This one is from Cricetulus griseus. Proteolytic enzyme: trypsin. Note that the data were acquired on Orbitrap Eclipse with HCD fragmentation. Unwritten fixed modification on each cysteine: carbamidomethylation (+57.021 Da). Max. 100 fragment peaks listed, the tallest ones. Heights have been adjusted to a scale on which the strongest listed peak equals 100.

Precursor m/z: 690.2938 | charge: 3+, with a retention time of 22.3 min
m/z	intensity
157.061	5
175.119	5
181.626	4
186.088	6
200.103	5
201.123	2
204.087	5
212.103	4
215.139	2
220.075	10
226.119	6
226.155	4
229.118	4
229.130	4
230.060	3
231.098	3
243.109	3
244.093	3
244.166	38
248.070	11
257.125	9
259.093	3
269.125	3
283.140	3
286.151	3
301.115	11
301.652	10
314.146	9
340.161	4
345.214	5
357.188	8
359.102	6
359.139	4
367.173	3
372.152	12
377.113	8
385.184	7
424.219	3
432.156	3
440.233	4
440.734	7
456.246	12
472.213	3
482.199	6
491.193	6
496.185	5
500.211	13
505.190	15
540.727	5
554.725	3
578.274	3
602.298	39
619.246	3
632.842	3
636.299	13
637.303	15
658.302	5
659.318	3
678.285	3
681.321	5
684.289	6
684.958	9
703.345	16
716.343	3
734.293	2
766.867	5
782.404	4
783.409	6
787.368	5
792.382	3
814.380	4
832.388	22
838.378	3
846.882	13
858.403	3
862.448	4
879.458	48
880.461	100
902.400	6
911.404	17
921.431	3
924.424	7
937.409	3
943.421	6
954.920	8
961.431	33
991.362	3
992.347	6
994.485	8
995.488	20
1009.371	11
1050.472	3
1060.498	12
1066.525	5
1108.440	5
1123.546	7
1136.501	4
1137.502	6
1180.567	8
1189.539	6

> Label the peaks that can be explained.
y2 244.166; y3 345.214; y5 602.298; y5²⁺ 301.652; y6 703.345; y7 832.388; y8 961.431; y9 1060.498; y10 1189.539; y11²⁺ 659.318; y12²⁺ 716.343; y13²⁺ 766.867; y14²⁺ 846.882; y15²⁺ 911.404; y16²⁺ 954.920; b2 248.070; b3 377.113; b8 1009.371; b8²⁺ 505.190; b9 1108.440; b9²⁺ 554.725; b10²⁺ 619.246; b12²⁺ 734.293; y2-H2O 226.155; y7-H2O 814.380; y8-H2O 943.421; y8-H2O²⁺ 472.213; y15-H2O²⁺ 902.400; b2-H2O 230.060; b3-H2O 359.102; b7-NH3²⁺ 432.156; b8-H2O 991.362; b8-NH3 992.347; b8-H2O²⁺ 496.185; a2 220.075; prec-H2O³⁺ 684.289; EV-CO internal 201.123; EV internal 229.118; ET internal 231.098; EE internal 259.093; TPC internal 359.139

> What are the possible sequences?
{"CSECTNKEVEETPCTPK": "99%"}
Probably mixed in: GAAGGADPPTQPDPK/2 at m/z 689.84, with b3 200.103; b4 257.125; b5 314.146; b6 385.184; y4 456.246; b7 500.211; y7 782.404; y8 879.458; y9 994.485